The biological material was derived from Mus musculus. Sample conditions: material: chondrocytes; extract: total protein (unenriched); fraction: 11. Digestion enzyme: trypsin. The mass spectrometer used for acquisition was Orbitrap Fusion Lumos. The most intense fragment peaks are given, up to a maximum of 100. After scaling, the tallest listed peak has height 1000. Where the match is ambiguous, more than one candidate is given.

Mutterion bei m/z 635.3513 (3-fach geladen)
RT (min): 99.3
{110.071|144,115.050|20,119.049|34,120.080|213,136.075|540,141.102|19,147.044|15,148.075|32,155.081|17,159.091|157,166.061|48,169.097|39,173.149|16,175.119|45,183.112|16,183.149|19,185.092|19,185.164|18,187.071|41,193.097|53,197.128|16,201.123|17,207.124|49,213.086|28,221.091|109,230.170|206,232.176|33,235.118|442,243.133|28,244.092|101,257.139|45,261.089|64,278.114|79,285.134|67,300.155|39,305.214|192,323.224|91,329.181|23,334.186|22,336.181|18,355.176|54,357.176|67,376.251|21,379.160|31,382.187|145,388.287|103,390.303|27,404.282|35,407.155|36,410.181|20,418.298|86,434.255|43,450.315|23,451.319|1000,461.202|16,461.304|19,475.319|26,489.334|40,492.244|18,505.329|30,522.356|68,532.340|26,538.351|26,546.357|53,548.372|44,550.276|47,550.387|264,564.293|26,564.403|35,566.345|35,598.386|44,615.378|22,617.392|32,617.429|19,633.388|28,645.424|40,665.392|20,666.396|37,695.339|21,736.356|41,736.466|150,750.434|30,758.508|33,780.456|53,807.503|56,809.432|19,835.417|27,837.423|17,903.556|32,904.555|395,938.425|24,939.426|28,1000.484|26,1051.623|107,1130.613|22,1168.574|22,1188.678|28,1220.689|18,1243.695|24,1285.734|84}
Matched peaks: 451.319 -> y1, 136.075 -> imm(Y), 235.118 -> int(PH), 904.555 -> y5, 550.387 -> y2, 120.080 -> imm(F), 305.214 -> intact tag, 159.091 -> imm(W), 736.466 -> y3, 382.187 -> int(PHF), 110.071 -> imm(H), 221.091 -> b2, 1051.623 -> y6, 244.092 -> int(GGE), 1285.734 -> y8, 278.114 -> b3, 285.134 -> int(HF), 357.176 -> int(GGEL), 807.503 -> y4, 355.176 -> int(PAW), 193.097 -> a2, 207.124 -> int(PH-CO), 550.276 -> int(PHFPA), 257.139 -> int(HF-CO), 187.071 -> int(GE), 736.356 -> int(PHFPAW), 169.097 -> int(PA), 300.155 -> int(GEL), 407.155 -> b4, 379.160 -> a4, 1188.678 -> y7, 243.133 -> int(EL), 1000.484 -> b9, 1168.574 -> b11, 334.186 -> int(VPH), 115.050 -> int(GG), 141.102 -> int(PA-CO), 197.128 -> int(VP)
Best match: YGGELVPHFPAWVK(tmtpro)
Match probability: 99%
Modifications: a TMTpro tag on K14 | Explained intensity: 70% | Bond coverage: 11 of 13 | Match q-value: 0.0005 | Organism: Mus musculus | Measured neutral mass: 1903.032 Da | Stretches of unproven order: Y1-G2, L5-V6